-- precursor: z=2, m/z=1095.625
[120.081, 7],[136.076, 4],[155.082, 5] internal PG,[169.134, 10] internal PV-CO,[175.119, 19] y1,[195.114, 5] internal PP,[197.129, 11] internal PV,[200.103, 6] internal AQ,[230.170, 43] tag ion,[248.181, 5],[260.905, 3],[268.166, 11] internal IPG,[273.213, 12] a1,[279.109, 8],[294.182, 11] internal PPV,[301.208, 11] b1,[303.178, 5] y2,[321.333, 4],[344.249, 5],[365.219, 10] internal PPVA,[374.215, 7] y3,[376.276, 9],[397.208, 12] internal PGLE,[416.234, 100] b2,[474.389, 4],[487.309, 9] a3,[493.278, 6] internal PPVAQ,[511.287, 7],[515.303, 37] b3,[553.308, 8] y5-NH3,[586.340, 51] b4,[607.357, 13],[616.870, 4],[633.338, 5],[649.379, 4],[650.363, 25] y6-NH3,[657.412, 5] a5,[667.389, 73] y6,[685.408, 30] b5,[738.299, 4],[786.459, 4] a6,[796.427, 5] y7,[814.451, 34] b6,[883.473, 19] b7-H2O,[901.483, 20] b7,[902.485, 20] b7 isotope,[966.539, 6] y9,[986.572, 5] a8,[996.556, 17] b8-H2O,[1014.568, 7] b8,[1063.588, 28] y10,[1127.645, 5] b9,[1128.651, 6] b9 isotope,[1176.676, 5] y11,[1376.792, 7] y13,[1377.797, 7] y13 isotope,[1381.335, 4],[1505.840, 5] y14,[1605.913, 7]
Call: (tmt)-ADVAVESLIPGLEPPVAQR
ID confidence: 0.99
Chemical formula: C95[13C]4H165N24[15N]O30
Calculated monoisotopic mass: 2189.2259 Da
Bonds covered: 15 of 18
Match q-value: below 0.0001

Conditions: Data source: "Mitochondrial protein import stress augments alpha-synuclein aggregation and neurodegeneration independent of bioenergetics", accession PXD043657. Biological source: Mus musculus. The sample: material: spinal cord, Triton X-100 insoluble fraction; extract: 0.5% Triton X-100 insoluble fraction. The peptides come from proteins digested with trypsin. Measured on Orbitrap Fusion Lumos.